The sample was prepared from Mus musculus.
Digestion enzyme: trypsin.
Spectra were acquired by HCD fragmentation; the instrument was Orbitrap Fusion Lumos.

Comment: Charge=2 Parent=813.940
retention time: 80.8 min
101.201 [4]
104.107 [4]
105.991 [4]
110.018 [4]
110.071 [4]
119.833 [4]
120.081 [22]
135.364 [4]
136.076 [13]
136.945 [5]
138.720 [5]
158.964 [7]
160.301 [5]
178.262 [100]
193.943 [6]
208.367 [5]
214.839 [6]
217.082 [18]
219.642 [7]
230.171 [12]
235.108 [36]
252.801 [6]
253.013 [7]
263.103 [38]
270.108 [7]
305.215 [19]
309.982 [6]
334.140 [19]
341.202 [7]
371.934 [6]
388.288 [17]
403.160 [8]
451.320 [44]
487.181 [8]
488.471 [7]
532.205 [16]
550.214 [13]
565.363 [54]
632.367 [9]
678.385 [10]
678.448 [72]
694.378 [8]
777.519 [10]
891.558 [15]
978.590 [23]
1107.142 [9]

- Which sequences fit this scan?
  DFASEVSNVLNK(+304.21) (prob. 0.99)

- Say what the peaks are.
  {"120.081": "imm. F", "217.082": "internal SE", "235.108": "a2", "263.103": "b2", "305.215": "whole tag", "334.140": "b3", "403.160": "b4-H2O", "451.320": "y1", "532.205": "b5-H2O", "550.214": "b5", "565.363": "y2", "678.448": "y3", "777.519": "y4", "891.558": "y5", "978.590": "y6"}

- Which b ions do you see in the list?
  b2, b3 and b5.

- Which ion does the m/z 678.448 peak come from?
  The signal at m/z 678.448 corresponds to y3, namely the last 3 residues (LNK), charge 1+.

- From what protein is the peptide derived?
  Signal transducing adapter molecule 1 (Stam, P70297), residues 88 to 99.

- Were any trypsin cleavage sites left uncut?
  Missed sites: 0.